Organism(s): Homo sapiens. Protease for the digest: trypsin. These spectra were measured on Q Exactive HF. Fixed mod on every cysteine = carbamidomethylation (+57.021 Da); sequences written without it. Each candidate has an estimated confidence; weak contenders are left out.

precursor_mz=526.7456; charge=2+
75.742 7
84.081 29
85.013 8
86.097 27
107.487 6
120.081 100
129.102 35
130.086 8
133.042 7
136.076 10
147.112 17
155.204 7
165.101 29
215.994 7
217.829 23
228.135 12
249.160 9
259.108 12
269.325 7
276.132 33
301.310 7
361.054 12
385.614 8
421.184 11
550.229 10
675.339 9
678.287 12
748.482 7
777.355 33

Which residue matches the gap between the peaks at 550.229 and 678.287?
That is a gap of 128.058, so it matches glutamine (Q) (residue mass 128.059).

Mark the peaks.
y(1): 147.112
y(3): 421.184
y(4): 550.229
y(5): 678.287
y(6): 777.355
b(2): 276.132
y(1)-H2O: 129.102
y(1)-NH3: 130.086
b(2)-NH3: 259.108
int(QV): 228.135
K-NH3 immonium: 84.081
F immonium: 120.081
C(cam) immonium: 133.042

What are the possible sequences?
* FQVQECNK, confident, 99%

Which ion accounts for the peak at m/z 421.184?
Assignment for m/z 421.184: y(3), i.e. the last 3 residues (CNK), charge 1+.

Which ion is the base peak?
m/z 120.081, ion F immonium, the immonium ion of phenylalanine.

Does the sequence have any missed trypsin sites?
Count: 0.

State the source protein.
Ceruloplasmin (CP, P00450), residues 352 to 359.